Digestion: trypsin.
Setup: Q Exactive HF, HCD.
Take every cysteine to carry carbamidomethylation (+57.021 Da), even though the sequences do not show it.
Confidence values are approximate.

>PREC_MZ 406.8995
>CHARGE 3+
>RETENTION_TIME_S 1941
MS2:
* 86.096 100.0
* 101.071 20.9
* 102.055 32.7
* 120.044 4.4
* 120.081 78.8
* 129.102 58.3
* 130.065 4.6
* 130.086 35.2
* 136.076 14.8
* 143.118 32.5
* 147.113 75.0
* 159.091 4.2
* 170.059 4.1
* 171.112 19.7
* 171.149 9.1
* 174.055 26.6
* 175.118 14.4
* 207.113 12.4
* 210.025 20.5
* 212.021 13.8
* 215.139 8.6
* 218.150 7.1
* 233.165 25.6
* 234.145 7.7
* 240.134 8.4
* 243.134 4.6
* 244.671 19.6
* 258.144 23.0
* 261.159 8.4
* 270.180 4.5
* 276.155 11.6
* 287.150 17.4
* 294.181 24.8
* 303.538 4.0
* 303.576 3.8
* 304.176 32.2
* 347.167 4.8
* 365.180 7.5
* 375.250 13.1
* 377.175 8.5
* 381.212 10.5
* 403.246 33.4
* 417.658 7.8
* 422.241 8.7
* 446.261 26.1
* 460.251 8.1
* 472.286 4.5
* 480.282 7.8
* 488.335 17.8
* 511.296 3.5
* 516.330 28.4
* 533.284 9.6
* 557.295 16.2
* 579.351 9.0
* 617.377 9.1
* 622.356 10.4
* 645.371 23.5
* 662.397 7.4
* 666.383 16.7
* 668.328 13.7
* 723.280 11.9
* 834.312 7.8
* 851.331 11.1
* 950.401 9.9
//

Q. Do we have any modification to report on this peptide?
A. No reportable modification.

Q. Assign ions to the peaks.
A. 147.113 (y1 +K), 276.155 (y2 +E), 446.261 (y4 +GL), 304.176 (b2 +FR), 403.246 (b3 +V), 516.330 (b4 +L), 645.371 (b5 +E), 129.102 (y1-H2O), 130.086 (y1-NH3), 258.144 (y2-H2O), 557.295 (y5-NH3), 287.150 (b2-NH3), 375.250 (a3), 488.335 (a4), 617.377 (a5), 143.118 (internal-GL-CO), 171.112 (internal-GL), 215.139 (internal-LE-CO), 243.134 (internal-LE), 86.096 (imm L/I), 101.071 (imm Q), 102.055 (imm E), 120.081 (imm F)

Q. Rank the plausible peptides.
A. FRVLEQGLEK
Match confidence: high, 99%
Competing matches: n/a
Likely co-fragmented peptide: FSVVYAK (2+), giving 218.150 (y2), 381.212 (y3), 480.282 (y4), 579.351 (y5), 666.383 (y6)